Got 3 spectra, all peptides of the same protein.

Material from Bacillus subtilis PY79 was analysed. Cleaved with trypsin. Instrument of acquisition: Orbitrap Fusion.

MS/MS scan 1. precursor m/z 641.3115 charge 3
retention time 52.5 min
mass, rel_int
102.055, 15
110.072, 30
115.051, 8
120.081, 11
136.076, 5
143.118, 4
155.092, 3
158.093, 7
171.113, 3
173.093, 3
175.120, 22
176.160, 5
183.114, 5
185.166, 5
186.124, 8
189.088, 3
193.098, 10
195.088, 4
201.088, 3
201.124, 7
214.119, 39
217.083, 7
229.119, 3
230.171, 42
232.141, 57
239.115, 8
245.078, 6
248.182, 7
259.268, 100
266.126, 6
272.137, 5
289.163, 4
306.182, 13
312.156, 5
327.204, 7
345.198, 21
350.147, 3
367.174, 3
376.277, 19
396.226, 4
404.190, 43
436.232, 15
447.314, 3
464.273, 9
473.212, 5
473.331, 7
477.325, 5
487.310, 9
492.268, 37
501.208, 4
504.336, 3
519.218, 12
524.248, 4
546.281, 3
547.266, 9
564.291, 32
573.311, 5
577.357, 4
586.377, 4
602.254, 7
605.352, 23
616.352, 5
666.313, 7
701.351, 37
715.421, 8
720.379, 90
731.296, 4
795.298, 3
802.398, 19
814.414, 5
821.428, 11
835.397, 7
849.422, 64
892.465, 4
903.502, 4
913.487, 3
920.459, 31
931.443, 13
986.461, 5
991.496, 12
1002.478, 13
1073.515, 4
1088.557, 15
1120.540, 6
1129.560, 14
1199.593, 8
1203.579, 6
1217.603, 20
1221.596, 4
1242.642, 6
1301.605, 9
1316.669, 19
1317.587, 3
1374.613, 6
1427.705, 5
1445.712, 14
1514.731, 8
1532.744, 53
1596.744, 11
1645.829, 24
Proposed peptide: [+229.1629]-DFIDEAAETHQFNR [99%]
Identified fragments:
175.120 y1
289.163 y2
436.232 y3
564.291 y4
701.351 y5
802.398 y6
931.443 y7
1002.478 y8
1073.515 y9
1317.587 y11
345.198 b1
492.268 b2
605.352 b3
720.379 b4
849.422 b5
920.459 b6
991.496 b7
1120.540 b8
1221.596 b9
158.093 y1-NH3
272.137 y2-NH3
546.281 y4-H2O
547.266 y4-NH3
1203.579 b9-H2O
464.273 a2
577.357 a3
821.428 a5
892.465 a6
367.174 internal THQ
102.055 Imm-E
110.072 Imm-H
120.081 Imm-F
230.171 cleaved tag

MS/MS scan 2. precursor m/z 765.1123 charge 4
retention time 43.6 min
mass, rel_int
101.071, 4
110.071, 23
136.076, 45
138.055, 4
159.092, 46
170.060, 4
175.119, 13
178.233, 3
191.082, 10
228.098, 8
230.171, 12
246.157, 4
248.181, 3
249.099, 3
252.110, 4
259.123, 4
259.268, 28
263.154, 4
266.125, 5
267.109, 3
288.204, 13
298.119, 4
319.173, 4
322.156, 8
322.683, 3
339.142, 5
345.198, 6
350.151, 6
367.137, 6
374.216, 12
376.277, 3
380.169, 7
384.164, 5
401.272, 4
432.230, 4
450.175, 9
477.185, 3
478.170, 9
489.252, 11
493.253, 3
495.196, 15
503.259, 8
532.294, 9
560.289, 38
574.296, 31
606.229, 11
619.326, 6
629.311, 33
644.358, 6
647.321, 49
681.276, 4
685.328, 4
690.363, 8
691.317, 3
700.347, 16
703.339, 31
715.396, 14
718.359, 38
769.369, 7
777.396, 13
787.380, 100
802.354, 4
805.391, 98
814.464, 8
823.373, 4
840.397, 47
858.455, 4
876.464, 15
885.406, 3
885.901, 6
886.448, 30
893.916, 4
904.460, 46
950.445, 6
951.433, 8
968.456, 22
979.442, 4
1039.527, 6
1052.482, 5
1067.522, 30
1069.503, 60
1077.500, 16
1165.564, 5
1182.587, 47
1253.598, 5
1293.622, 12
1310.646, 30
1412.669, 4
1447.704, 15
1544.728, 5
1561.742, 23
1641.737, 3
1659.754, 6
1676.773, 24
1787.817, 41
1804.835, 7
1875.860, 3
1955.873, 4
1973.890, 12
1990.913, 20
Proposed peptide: [+229.1629]-DSGASASVYWQDGGHQLTQHEAEQAR [99%]
Identified fragments:
175.119 y1
246.157 y2
374.216 y3
503.259 y4
574.296 y5
703.339 y6
840.397 y7
968.456 y8
1069.503 y9
1182.587 y10
1310.646 y11
1447.704 y12
1561.742 y14
1676.773 y15
1804.835 y16
1990.913 y17
1077.500 y18^2
345.198 b1
432.230 b2
489.252 b3
560.289 b4
647.321 b5
718.359 b6
805.391 b7
904.460 b8
1067.522 b9
1253.598 b10
1875.860 b16
685.328 y6-H2O
823.373 y7-NH3
950.445 y8-H2O
951.433 y8-NH3
1052.482 y9-NH3
1165.564 y10-NH3
1293.622 y11-NH3
1544.728 y14-NH3
1659.754 y15-NH3
1787.817 y16-NH3
893.916 y16-H2O^2
1973.890 y17-NH3
629.311 b5-H2O
700.347 b6-H2O
787.380 b7-H2O
886.448 b8-H2O
532.294 a4
619.326 a5
690.363 a6
777.396 a7
876.464 a8
1039.527 a9
249.099 internal HE-H2O
252.110 internal GGH
266.125 internal HQ
267.109 internal HE
322.156 internal YW-CO
350.151 internal YW
367.137 internal DGGH
380.169 internal GGHQ
101.071 Imm-Q
110.071 Imm-H
136.076 Imm-Y
159.092 Imm-W
230.171 cleaved tag

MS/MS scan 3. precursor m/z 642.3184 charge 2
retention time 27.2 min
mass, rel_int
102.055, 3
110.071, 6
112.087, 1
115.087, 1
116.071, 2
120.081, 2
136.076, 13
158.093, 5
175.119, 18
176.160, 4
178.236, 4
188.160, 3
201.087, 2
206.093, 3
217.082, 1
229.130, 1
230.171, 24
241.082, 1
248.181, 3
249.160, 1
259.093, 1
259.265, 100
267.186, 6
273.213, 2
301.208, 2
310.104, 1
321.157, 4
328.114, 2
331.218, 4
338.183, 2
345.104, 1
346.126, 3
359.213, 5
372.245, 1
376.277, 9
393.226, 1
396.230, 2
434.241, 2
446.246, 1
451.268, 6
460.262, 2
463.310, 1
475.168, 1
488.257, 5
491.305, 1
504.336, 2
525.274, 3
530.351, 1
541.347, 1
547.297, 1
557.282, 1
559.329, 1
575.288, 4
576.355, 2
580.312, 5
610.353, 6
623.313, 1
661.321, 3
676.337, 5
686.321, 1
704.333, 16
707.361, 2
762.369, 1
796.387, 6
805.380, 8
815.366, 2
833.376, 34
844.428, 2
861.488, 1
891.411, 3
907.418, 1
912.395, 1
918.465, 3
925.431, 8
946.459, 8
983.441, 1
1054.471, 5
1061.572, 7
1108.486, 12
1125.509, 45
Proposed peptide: [+229.1629]-EESEELYR [99%]
Identified fragments:
175.119 y1
338.183 y2
451.268 y3
580.312 y4
796.387 y6
925.431 y7
359.213 b1
488.257 b2
575.288 b3
704.333 b4
833.376 b5
946.459 b6
158.093 y1-NH3
321.157 y2-NH3
434.241 y3-NH3
907.418 y7-H2O
557.282 b3-H2O
686.321 b4-H2O
815.366 b5-H2O
331.218 a1
460.262 a2
547.297 a3
676.337 a4
805.380 a5
918.465 a6
328.114 internal ESE-H2O
346.126 internal ESE
475.168 internal ESEE
102.055 Imm-E
112.087 Imm-R-NH3
136.076 Imm-Y
230.171 cleaved tag

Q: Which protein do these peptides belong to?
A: Putative hydrolase MhqD (mhqD, O34842).

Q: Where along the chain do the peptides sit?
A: DFIDEAAETHQFNR (78-91), EESEELYR (156-163), DSGASASVYWQDGGHQLTQHEAEQAR (167-192).

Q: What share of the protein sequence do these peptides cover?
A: The peptides cover 48 of the 200 residues, i.e. 24%.